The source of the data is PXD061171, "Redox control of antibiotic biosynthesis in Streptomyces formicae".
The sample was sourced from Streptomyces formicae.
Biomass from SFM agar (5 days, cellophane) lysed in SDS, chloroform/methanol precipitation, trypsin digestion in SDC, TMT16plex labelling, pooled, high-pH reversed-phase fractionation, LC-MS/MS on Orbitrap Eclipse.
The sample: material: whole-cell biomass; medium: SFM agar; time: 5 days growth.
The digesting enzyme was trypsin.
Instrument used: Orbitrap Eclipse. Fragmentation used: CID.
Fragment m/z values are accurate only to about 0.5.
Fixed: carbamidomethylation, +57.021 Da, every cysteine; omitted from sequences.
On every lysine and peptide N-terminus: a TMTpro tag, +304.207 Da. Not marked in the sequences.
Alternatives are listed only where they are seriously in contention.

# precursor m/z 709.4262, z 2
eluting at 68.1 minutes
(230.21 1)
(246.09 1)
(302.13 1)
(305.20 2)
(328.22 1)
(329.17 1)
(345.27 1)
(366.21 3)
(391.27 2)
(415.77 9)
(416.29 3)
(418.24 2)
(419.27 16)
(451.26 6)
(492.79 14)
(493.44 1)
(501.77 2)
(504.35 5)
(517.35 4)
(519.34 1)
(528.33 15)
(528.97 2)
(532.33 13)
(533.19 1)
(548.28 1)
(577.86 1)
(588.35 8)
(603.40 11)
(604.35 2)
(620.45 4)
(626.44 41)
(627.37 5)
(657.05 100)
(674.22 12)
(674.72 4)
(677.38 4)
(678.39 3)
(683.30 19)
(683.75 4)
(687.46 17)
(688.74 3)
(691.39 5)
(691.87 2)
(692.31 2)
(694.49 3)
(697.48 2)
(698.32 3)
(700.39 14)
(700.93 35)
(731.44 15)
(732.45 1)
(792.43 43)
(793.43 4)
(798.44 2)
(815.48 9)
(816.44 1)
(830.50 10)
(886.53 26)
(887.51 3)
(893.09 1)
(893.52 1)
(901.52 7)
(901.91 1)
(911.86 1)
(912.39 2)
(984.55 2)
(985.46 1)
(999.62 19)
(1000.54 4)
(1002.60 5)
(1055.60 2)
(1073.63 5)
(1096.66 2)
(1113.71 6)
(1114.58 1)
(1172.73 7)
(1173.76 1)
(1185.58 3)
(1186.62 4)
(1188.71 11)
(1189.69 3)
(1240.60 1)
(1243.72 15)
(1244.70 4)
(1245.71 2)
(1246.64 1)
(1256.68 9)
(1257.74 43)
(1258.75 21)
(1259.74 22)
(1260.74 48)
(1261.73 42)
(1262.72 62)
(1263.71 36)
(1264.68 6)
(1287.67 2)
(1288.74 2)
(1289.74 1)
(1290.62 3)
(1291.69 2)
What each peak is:
345.27 → y3 +VAR
416.29 → y4 +A
517.35 → y5 +T
588.35 → y6 +A
687.46 → y7 +V
815.48 → y8 +Q
886.53 → y9 +A
999.62 → y10 +I
419.27 → b1 +N
532.33 → b2 +I
603.40 → b3 +A
731.44 → b4 +Q
830.50 → b5 +V
901.52 → b6 +A
1002.60 → b7 +T
1073.63 → b8 +A
1172.73 → b9 +V
1243.72 → b10 +A
798.44 → y8-NH3
1055.60 → b8-H2O
504.35 → a2
700.39 → parent-H2O 2+
533.19 → b2 13C
604.35 → b3 13C
732.45 → b4 13C
816.44 → y8 13C
887.51 → y9 13C
1000.54 → y10 13C
1173.76 → b9 13C
1244.70 → b10 13C
Putative peptide: NIAQVATAVAR [99%]
Molecular formula: C55[13C]7H109N17[15N]2O18
Calculated monoisotopic mass: 1416.8374 Da
Precursor mass error: +0.3 ppm
Share of listed intensity explained: 24%
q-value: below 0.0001
Precursor neutral mass: 1416.838 Da
Residues the ladder does not order: none